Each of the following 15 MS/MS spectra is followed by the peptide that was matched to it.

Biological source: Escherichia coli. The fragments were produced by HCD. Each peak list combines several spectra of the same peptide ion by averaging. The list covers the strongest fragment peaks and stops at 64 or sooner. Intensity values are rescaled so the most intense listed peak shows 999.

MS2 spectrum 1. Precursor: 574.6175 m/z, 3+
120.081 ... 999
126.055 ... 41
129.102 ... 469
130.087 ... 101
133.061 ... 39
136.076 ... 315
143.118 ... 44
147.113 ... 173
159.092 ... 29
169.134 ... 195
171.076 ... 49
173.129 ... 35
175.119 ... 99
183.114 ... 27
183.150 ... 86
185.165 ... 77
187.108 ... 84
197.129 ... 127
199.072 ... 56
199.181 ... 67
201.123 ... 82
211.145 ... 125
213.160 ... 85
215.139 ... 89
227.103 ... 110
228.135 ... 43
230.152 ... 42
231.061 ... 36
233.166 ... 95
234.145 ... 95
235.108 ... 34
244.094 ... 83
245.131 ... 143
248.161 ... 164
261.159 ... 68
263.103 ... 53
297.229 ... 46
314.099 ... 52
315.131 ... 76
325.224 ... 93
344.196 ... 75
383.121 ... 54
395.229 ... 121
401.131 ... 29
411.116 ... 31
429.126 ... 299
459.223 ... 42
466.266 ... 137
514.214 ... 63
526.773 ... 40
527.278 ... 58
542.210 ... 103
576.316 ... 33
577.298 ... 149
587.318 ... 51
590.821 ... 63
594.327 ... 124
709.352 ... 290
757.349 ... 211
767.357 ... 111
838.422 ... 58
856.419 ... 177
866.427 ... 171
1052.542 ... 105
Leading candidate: Q[-17.0265]SDDLKPVFDQAFTK
Estimated probability: 0.99
Alternatives: n/a
Peak annotations:
120.081: immonium F
129.102: y1-H2O
130.087: y1-NH3
147.113: y1
169.134: int PV-CO
171.076: a2
197.129: int PV
199.072: b2
230.152: y2-H2O
231.061: int DD
235.108: int FD-CO
244.094: int DQ
248.161: y2
263.103: int FD
314.099: b3
315.131: int DQA
325.224: int KPV
344.196: int PVF
395.229: y3
401.131: a4
411.116: b4-H2O
429.126: b4
459.223: int PVFD
466.266: y4
514.214: a5
526.773: y9++
542.210: b5
576.316: y5-H2O
577.298: y5-NH3
590.821: y10++
594.327: y5
709.352: y6
767.357: b7
838.422: a8
856.419: y7
866.427: b8
1052.542: y9

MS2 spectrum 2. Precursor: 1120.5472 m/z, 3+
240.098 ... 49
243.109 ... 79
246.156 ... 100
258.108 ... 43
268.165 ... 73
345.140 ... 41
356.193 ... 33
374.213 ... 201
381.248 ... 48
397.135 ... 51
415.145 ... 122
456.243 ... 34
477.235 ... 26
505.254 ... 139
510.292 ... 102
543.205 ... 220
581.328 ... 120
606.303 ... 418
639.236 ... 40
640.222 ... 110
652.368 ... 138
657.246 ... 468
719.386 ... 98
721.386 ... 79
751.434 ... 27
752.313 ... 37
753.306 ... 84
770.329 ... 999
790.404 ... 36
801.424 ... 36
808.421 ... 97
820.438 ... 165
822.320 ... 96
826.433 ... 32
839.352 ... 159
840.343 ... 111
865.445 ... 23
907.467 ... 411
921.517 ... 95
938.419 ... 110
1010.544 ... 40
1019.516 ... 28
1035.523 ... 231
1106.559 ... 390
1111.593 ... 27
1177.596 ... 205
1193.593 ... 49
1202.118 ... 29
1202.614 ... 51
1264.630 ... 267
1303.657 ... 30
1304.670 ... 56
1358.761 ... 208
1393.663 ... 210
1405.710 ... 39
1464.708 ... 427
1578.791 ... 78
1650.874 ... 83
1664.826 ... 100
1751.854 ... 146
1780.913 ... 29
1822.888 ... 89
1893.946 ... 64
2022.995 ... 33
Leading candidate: Q[-17.0265]SSEQN[+0.9840]LSVPVALEAASSIAESAAQSTITMQAR
Estimated probability: 0.99
Alternatives: n/a
Peak annotations:
246.156: y2
258.108: a3
268.165: int PVA
345.140: int SEQ
374.213: y3
381.248: int PVAL
397.135: b4-H2O
415.145: b4
505.254: y4
510.292: int PVALE
543.205: b5
581.328: int PVALEA
606.303: y5
640.222: b6-H2O
719.386: y6
753.306: b7-H2O
820.438: y7
840.343: b8-H2O
907.467: y8
1035.523: y9
1106.559: y10
1177.596: y11
1193.593: y24-NH3++
1202.118: y24++
1202.614: y24++ 13C
1264.630: y12
1393.663: y13
1464.708: y14
1664.826: y16
1751.854: y17
1822.888: y18
1893.946: y19

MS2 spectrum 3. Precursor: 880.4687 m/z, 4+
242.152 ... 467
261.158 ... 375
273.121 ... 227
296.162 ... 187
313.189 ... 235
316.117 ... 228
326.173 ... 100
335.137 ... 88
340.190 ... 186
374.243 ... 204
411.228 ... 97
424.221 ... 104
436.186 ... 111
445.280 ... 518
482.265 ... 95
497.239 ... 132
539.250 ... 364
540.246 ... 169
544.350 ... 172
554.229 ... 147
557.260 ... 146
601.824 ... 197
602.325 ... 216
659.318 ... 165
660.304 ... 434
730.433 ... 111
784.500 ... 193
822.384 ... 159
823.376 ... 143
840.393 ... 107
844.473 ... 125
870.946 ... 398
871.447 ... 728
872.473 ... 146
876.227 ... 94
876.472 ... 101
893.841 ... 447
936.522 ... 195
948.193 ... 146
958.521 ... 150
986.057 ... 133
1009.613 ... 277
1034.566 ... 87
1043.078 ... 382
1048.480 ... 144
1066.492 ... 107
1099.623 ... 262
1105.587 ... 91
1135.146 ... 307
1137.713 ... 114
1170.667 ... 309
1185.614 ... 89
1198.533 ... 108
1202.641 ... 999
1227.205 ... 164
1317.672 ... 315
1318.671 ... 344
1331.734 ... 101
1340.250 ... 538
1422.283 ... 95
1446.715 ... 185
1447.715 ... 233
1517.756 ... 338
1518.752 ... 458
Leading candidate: QITGNYYPELAALNVENFKTDKPQPVNTLLK
Estimated probability: 0.90
Alternatives: n/a
Peak annotations:
242.152: b2
273.121: int TGN
326.173: b3-NH3
335.137: int GNY
340.190: int PEL
411.228: int PELA
436.186: int TGNY
482.265: int PELAA
497.239: b5-NH3
659.318: b6-H2O
660.304: b6-NH3
784.500: y7
822.384: b7-H2O
823.376: b7-NH3
840.393: b7
876.227: prec-NH3++++
876.472: prec-NH3++++ 13C
893.841: y24+++
936.522: y16++
948.193: y25+++
986.057: y17++
1009.613: y9
1034.566: y18-NH3++
1043.078: y18++
1048.480: b9-H2O
1066.492: b9
1099.623: y19++
1135.146: y20++
1137.713: y10
1170.667: y21++
1227.205: y22++
1331.734: y24-NH3++
1340.250: y24++

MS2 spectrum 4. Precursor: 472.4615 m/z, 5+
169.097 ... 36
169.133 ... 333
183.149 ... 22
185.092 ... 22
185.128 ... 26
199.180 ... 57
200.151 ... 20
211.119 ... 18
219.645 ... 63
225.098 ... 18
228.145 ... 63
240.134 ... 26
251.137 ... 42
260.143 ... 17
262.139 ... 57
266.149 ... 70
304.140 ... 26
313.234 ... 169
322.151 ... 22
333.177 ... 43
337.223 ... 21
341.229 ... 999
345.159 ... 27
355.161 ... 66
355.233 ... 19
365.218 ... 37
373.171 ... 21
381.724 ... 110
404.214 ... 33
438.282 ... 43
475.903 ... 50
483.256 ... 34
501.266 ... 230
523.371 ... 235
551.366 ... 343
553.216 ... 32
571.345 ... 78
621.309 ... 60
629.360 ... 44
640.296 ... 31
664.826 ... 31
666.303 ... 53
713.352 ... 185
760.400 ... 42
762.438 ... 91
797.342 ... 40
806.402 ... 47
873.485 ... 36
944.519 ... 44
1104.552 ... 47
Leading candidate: RALPLPVSVPSHC[+57.0215]ALMKPAADK
Estimated probability: 0.99
Alternatives: n/a
Peak annotations:
169.097: int PA
185.092: int PS
185.128: int AL
200.151: a2
211.119: b2-NH3
219.645: b4++
225.098: int SH
228.145: b2
240.134: int PAA
251.137: y5++
260.143: int MK
262.139: y2
304.140: int PSH-H2O
313.234: a3
322.151: int PSH
333.177: y3
341.229: b3
345.159: int C[+57.0215]AL
355.161: int PAAD
404.214: y4
438.282: b4
475.903: y13+++
483.256: y5-H2O
501.266: y5
523.371: a5
551.366: b5
553.216: int PSHC[+57.0215]A
621.309: y11++
629.360: y6
664.826: y12++
666.303: int PSHC[+57.0215]AL
713.352: y13++
760.400: y7
806.402: y15++
873.485: y8
944.519: y9
1104.552: y10

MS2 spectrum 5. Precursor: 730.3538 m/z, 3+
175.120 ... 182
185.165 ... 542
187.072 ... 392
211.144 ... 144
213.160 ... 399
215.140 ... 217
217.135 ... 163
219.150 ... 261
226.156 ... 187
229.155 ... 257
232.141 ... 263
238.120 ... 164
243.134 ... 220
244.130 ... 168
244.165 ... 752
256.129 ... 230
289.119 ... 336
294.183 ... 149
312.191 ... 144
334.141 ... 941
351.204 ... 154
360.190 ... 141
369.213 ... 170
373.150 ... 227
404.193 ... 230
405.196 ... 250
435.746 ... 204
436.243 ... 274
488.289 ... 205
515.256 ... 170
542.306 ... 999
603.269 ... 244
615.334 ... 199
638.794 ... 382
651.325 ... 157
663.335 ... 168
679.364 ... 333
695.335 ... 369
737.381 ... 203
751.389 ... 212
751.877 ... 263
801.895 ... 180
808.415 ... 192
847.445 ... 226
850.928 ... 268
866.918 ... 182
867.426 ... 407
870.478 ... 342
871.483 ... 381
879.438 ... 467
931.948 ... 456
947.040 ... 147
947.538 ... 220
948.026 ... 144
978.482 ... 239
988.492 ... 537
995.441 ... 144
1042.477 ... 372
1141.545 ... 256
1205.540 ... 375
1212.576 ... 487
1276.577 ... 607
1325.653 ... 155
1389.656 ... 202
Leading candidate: Q[-17.0265]FNSDITVTNLDGTGKPAN[+0.9840]GR
Estimated probability: 0.90
Alternatives: n/a
Peak annotations:
175.120: y1
232.141: y2
373.150: b3
515.256: y5
651.325: y13++
751.389: y15++

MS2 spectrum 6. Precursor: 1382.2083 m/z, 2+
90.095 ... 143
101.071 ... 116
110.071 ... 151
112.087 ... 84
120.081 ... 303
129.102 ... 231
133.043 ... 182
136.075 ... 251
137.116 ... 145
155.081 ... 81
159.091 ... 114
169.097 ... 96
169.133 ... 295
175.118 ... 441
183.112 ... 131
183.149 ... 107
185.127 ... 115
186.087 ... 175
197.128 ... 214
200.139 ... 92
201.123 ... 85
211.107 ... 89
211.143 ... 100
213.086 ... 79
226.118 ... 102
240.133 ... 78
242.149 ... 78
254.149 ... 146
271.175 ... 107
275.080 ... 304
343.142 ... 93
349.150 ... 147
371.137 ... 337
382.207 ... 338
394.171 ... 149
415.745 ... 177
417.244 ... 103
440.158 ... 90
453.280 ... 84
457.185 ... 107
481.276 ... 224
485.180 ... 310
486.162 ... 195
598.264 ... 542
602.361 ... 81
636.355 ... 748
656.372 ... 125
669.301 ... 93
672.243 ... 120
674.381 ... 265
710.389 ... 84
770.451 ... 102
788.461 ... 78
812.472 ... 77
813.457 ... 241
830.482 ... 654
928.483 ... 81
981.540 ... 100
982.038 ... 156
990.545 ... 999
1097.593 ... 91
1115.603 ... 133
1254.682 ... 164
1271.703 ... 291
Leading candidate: Q[-17.0265]VC[+57.0215]NLADPVGQVIDGGVLDSGLRLER
Estimated probability: 0.90
Alternatives: n/a
Peak annotations:
101.071: immonium Q
112.087: immonium R-NH3
133.043: immonium C(cam)
169.133: int PV-CO
175.118: y1
183.112: a2
185.127: int LA
186.087: int GQ
197.128: int PV
211.107: b2
213.086: int DP
254.149: int PVG
275.080: int C[+57.0215]N
343.142: a3
371.137: b3
382.207: int PVGQ
417.244: y3
457.185: a4
481.276: int PVGQV
485.180: b4
598.264: b5
669.301: b6
812.472: y7-H2O
813.457: y7-NH3
830.482: y7
928.483: y8-NH3
981.540: y19-H2O++
982.038: y19-NH3++
990.545: y19++
1254.682: y12-NH3
1271.703: y12

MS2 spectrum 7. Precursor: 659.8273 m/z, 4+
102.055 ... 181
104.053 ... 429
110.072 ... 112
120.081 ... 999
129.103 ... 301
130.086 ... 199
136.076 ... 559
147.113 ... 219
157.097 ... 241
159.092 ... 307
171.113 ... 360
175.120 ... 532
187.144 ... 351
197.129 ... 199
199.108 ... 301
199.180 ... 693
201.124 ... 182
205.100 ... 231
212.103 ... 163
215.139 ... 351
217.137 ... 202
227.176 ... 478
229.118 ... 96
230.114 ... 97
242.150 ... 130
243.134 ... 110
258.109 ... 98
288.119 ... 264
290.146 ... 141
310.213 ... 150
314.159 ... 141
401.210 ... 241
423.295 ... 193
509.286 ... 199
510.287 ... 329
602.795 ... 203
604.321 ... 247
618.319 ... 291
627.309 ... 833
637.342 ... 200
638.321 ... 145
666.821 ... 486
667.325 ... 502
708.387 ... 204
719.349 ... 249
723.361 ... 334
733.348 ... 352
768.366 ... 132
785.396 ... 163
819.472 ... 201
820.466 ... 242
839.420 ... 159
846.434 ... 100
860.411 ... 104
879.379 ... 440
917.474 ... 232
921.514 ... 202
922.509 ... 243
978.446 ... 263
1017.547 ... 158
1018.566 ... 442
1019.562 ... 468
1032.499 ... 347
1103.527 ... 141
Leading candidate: QGVLEEFGVTMIGATADAIDKAEDR
Estimated probability: 0.99
Alternatives: n/a
Peak annotations:
102.055: immonium E
104.053: immonium M
120.081: immonium F
175.120: y1
212.103: int GAT-H2O
230.114: int GAT
242.150: int IGA
258.109: int ADA
288.119: int TAD
290.146: y2
509.286: b5-H2O
602.795: y11++
618.319: y5
638.321: y12++
666.821: y13++
667.325: y13++ 13C
723.361: y14++
733.348: y6
785.396: b7-H2O
839.420: y16++
846.434: y7
860.411: b8
917.474: y8
1032.499: y9
1103.527: y10

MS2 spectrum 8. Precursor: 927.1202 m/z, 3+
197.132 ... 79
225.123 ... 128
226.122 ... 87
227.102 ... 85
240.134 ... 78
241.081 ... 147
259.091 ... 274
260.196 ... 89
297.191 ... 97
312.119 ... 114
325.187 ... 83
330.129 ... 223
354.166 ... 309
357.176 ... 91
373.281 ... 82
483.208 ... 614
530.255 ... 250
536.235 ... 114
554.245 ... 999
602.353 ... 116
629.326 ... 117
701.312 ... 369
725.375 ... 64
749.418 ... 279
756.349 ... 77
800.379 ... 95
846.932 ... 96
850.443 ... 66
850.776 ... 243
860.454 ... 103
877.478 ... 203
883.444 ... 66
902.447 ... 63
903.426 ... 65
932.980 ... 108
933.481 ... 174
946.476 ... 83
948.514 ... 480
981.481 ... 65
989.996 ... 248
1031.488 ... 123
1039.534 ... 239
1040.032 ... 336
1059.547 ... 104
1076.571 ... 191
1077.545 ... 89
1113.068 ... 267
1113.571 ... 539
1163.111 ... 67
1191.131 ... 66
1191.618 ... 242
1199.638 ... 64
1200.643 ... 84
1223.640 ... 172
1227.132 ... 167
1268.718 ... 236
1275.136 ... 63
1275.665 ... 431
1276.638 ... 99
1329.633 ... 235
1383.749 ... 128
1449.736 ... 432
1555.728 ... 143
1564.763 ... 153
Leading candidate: Q[-17.0265]LEEAFVSAQ[+0.9840]KDPEFQAQFNDLLK
Estimated probability: 0.99
Alternatives: n/a
Peak annotations:
225.123: b2
227.102: int PE
241.081: int EE-H2O
259.091: int EE
260.196: y2
312.119: int EEA-H2O
330.129: int EEA
354.166: b3
373.281: y3
483.208: b4
536.235: b5-H2O
554.245: b5
602.353: y5
701.312: b6
725.375: y12++
749.418: y6
800.379: b7
846.932: y14++
860.454: y7-NH3
877.478: y7
902.447: y15-H2O++
948.514: y8
981.481: y17-H2O++
1040.032: y18++
1059.547: y9-NH3
1076.571: y9
1223.640: y10
1449.736: y12
1564.763: y13

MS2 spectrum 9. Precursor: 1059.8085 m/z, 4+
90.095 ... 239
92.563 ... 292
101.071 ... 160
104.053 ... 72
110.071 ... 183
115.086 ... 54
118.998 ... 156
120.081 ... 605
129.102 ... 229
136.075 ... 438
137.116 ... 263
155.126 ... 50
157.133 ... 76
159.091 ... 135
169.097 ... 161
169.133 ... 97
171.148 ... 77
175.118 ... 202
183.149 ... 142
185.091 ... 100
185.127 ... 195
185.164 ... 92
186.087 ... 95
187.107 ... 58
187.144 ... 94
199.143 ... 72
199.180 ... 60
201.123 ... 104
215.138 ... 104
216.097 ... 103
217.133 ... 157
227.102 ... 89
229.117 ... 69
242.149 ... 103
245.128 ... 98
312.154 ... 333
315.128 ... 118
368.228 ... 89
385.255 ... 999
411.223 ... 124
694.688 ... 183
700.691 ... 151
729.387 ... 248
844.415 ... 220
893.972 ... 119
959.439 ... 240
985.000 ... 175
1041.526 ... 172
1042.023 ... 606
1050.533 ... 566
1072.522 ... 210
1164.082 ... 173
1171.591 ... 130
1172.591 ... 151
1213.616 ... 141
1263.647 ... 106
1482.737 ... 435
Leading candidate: QGEPLGLGHSILCARPAIGDNPFVVVLPDVVIDDASADPLR
Estimated probability: 0.90
Alternatives: n/a
Peak annotations:
101.071: a1
110.071: immonium H
120.081: immonium F
157.133: int AI-CO
169.097: int PA
171.148: int VV-CO
175.118: y1
185.127: int AI
186.087: b2
199.143: int VV
201.123: int SI
217.133: int PF-CO
227.102: int EP
229.117: int ID
242.149: int AIG
245.128: int PF
312.154: int PDV
315.128: b3
368.228: y3-NH3
385.255: y3
411.223: int PDVV
700.691: b21+++
729.387: y7
844.415: y8
959.439: y9
985.000: b20-NH3++
1041.526: b21-H2O++
1042.023: b21-NH3++
1050.533: b21++
1072.522: y10
1164.082: b23-NH3++
1171.591: y11
1172.591: b23++
1213.616: b24-NH3++
1482.737: y14

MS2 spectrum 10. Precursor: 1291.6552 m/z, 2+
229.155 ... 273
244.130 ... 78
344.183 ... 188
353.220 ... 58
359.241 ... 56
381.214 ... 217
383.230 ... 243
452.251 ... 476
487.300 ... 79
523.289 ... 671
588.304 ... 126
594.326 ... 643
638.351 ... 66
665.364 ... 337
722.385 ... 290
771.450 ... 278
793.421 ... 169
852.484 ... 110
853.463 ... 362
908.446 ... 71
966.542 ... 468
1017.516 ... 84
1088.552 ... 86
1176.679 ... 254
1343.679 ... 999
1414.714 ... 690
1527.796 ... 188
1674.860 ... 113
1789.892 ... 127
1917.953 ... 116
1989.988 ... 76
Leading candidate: Q[-17.0265]AVVAAAAGADFIAPSAAMDGQVQAIR
Estimated probability: 0.99
Alternatives: n/a
Peak annotations:
353.220: a4
359.241: y3
381.214: b4
452.251: b5
487.300: y4
523.289: b6
594.326: b7
665.364: b8
722.385: b9
771.450: y7
793.421: b10
908.446: b11
1017.516: y9
1088.552: y10
1343.679: y13
1414.714: y14
1527.796: y15
1674.860: y16
1789.892: y17
1917.953: y19

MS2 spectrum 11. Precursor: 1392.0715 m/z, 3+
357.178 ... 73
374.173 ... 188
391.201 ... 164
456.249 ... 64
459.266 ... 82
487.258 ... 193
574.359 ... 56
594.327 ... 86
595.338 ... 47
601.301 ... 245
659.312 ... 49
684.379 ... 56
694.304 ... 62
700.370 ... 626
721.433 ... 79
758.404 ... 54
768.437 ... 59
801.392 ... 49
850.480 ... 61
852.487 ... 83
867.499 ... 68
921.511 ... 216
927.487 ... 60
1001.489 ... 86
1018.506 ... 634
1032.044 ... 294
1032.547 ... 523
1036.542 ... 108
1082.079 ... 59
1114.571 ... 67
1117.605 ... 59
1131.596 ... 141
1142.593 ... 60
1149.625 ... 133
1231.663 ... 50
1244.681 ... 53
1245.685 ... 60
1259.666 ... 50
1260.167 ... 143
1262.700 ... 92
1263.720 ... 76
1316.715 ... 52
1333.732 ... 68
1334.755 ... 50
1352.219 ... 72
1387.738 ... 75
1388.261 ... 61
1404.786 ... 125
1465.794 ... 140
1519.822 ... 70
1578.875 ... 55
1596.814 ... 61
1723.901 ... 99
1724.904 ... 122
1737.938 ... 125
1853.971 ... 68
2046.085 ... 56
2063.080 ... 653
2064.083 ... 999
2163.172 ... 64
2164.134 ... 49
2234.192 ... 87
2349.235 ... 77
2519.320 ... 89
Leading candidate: Q[-17.0265]VYLNVGN[+0.9840]FLLGVAALGLDAVPIEGFDAAILDAEFGLKEK
Estimated probability: 0.90
Alternatives: n/a
Peak annotations:
357.178: int GLDA
374.173: b3
391.201: int YLN
459.266: a4
487.258: b4
574.359: y5
601.301: b5
659.312: int PIEGFD
700.370: b6
721.433: y6
850.480: y7
921.511: y8
1001.489: b9-H2O
1032.044: y19++
1032.547: y19++ 13C
1036.542: y9
1114.571: b10-H2O
1149.625: y10
1259.666: y24++
1260.167: y24++ 13C
1262.700: y11
1263.720: y11 13C
1316.715: y12-NH3
1333.732: y12
1334.755: y12 13C
1404.786: y13
1519.822: y14
1723.901: y16
1724.904: y16 13C
1737.938: y34++
2063.080: y19
2064.083: y19 13C

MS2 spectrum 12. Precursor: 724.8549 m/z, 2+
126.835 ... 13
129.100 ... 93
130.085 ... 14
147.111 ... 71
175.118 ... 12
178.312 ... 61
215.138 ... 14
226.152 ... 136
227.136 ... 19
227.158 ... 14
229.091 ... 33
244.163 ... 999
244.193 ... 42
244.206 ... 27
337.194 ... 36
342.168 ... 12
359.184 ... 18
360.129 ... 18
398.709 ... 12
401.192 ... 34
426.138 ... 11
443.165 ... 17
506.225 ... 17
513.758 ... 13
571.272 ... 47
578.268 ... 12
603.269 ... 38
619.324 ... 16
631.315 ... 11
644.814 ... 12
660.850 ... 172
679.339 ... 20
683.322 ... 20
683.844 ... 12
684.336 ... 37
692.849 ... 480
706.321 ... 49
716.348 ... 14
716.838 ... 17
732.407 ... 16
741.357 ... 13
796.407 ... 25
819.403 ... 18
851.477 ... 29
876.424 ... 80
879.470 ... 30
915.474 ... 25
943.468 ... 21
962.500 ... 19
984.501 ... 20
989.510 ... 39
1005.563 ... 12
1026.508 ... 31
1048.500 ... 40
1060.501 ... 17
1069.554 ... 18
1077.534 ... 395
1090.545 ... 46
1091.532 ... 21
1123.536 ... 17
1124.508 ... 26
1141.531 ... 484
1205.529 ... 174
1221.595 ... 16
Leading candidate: PM[+15.9949]RPGQLFM[+15.9949]DPK
Estimated probability: 0.99
Alternatives: n/a
Peak annotations:
129.100: y1-H2O
130.085: y1-NH3
147.111: y1
226.152: y2-H2O
227.136: y2-NH3
227.158: y2-H2O 13C
244.163: y2
337.194: b3-CH4SO
342.168: b6++
359.184: y3
398.709: b7++
401.192: b3
506.225: y4
603.269: b10++
619.324: b6-CH4SO
683.322: b6
692.849: prec-CH4SO++
732.407: b7-CH4SO
796.407: b7
876.424: y7-H2O
879.470: b8-CH4SO
915.474: a8
943.468: b8
984.501: y9-CH4SO
1026.508: b9-CH4SO
1048.500: y9
1141.531: b10-CH4SO
1205.529: b10

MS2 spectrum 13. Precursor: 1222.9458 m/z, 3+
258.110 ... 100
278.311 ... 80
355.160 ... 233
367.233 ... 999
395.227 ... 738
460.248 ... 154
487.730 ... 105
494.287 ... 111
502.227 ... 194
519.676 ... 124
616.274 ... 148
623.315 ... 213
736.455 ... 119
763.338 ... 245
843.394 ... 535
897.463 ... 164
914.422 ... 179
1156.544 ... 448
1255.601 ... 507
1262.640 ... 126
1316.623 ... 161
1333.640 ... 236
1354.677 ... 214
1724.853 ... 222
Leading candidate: Q[-17.0265]LGLVPQEFNFNPFETVQQIVVNQAGYYGVER
Estimated probability: 0.90
Alternatives: n/a
Peak annotations:
258.110: int QE
355.160: int PQE
367.233: a4
395.227: b4
460.248: y4
494.287: b5
502.227: int PQEF
616.274: int PQEFN
623.315: y5
763.338: int PQEFNF
843.394: y7
914.422: y8
1156.544: y10
1255.601: y11
1354.677: y12

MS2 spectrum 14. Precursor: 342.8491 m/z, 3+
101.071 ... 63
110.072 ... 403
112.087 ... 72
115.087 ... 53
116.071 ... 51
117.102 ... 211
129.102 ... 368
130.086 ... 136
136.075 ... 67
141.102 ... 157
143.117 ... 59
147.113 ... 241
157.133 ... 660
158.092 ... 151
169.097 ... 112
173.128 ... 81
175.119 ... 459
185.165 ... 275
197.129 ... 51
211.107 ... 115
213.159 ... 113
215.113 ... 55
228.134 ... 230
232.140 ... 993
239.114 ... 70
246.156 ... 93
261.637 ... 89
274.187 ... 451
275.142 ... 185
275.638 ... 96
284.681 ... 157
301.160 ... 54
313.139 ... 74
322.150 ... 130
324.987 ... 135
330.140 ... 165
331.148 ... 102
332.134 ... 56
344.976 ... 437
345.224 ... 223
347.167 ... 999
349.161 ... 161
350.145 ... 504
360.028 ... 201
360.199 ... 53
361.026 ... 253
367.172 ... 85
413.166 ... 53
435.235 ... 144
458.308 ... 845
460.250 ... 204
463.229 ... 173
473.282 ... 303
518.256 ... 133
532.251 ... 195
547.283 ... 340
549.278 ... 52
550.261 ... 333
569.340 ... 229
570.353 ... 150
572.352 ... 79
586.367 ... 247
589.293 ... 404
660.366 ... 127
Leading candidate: QTHISLN[+0.9840]GR
Estimated probability: 0.99
Alternatives: n/a
Peak annotations:
101.071: a1
110.072: immonium H
112.087: immonium R-NH3
158.092: y1-NH3
175.119: y1
215.113: y2-NH3
232.140: y2
275.142: b5-H2O++
330.140: y3-NH3
347.167: y3
349.161: b3-H2O
350.145: b3-NH3
367.172: b3
460.250: y4
463.229: b4-NH3
547.283: y5
549.278: b5-H2O
550.261: b5-NH3
660.366: y6

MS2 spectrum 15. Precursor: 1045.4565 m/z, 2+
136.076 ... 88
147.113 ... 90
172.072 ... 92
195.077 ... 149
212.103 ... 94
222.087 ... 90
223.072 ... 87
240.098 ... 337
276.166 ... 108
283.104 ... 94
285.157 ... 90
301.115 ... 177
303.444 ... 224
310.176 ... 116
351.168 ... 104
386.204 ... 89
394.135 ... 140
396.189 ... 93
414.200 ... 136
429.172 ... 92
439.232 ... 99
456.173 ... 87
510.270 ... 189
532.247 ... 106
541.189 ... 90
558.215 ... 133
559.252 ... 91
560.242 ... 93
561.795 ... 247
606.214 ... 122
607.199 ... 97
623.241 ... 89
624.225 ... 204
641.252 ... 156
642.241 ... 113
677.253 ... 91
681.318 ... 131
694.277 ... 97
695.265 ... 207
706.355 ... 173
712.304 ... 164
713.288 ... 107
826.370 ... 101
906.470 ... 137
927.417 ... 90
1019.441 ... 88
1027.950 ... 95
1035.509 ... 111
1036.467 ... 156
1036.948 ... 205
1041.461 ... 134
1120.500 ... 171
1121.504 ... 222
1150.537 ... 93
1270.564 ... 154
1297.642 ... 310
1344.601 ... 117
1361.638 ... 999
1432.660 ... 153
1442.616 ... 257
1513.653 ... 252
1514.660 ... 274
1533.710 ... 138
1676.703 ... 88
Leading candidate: QGN[+0.9840]LYAGDTQNTNSDAYTR
Estimated probability: 0.99
Alternatives: n/a
Peak annotations:
136.076: immonium Y
276.166: y2
283.104: b3-H2O
301.115: b3
386.204: a4
396.189: b4-H2O
414.200: b4
439.232: y3
510.270: y4
559.252: b5-H2O
560.242: b5-NH3
713.288: y13-NH3++
826.370: y7
927.417: y8
1036.467: prec-H2O++
1036.948: prec-NH3++
1041.461: y9
1270.564: y11
1442.616: y13
1513.653: y14
1514.660: y14 13C
1676.703: y15